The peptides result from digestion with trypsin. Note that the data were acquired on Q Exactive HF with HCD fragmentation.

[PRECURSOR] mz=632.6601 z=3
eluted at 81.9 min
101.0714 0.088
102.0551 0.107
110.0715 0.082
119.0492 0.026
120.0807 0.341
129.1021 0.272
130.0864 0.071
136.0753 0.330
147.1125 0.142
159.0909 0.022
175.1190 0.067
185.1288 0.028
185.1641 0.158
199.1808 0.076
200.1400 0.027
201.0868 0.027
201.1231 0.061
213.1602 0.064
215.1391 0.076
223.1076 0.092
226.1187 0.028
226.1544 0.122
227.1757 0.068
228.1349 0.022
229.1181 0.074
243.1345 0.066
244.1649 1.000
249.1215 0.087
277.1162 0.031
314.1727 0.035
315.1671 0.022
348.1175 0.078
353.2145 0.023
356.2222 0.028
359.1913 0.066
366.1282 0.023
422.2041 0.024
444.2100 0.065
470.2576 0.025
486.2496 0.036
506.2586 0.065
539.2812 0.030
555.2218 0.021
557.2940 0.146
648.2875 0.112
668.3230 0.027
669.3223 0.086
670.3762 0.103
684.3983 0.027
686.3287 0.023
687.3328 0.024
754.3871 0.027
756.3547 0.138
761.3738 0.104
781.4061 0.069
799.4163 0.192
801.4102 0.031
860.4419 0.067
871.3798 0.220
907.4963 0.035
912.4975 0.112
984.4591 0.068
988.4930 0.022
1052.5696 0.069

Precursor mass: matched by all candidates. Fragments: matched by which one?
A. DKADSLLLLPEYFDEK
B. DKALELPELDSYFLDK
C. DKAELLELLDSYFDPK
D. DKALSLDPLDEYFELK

Option C: DKAELLELLDSYFDPK. b and y ions with a match: 2 for A, 6 for B, 14 for C and 2 for D.

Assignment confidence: 99%
Peak assignments:
  244.1649 y2
  120.0807 immonium F
  136.0753 immonium Y
  129.1021 y1-H2O
  871.3798 y7
  799.4163 b7
  557.2940 b5
  147.1125 y1
  756.3547 y6
  226.1544 y2-H2O
  912.4975 b8
  102.0551 immonium E
  670.3762 b6
  669.3223 y5
  348.1175 internal-DSY-H2O
  215.1391 internal-EL-CO
  199.1808 internal-LL-CO
  229.1181 internal-LD
  130.0864 y1-NH3
  781.4061 b7-H2O
  984.4591 y8
  227.1757 internal-LL
  243.1345 internal-EL
  359.1913 y3
  444.2100 b4
  506.2586 y4
  201.1231 internal-LD-CO
  314.1727 internal-AEL
  539.2812 b5-H2O
  226.1187 b2-H2O
  200.1400 internal-KA
  201.0868 internal-AE
  366.1282 internal-DSY
  315.1671 b3